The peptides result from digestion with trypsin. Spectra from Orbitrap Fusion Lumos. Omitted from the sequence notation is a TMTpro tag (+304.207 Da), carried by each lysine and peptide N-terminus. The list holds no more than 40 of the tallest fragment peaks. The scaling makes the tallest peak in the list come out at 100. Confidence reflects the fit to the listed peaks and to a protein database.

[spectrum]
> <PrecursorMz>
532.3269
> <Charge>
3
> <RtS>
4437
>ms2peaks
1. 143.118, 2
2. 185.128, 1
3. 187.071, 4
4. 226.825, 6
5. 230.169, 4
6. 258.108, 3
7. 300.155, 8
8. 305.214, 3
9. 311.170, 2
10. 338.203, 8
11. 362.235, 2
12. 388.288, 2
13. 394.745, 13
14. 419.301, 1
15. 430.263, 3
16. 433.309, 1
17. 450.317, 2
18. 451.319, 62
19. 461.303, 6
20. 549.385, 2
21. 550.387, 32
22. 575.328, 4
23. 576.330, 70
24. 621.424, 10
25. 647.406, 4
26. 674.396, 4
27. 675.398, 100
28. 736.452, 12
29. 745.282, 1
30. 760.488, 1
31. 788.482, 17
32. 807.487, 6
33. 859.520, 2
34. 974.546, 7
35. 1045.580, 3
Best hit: GVN(deam)VLADAVK
ID confidence: 99%
Also possible: none close
Modifications: deamidation on N3 | Molecular formula: C59[13C]14H125N13[15N]4O21 | Monoisotopic mass: 1593.9587 Da | Matched intensity: 87% | Bond coverage: 9 of 9 | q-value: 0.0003 | Measured neutral mass: 1593.959 Da
Assignments:
- 675.398: b4
- 576.330: b3
- 451.319: y1
- 550.387: y2
- 788.482: b5
- 736.452: y4
- 621.424: y3
- 300.155: LAD internal
- 974.546: b7
- 807.487: y5
- 461.303: b2
- 647.406: a4
- 187.071: AD internal
- 258.108: ADA internal
- 305.214: whole tag
- 1045.580: b8
- 859.520: b6
- 362.235: b1
- 185.128: LA internal
- 760.488: a5
- 433.309: a2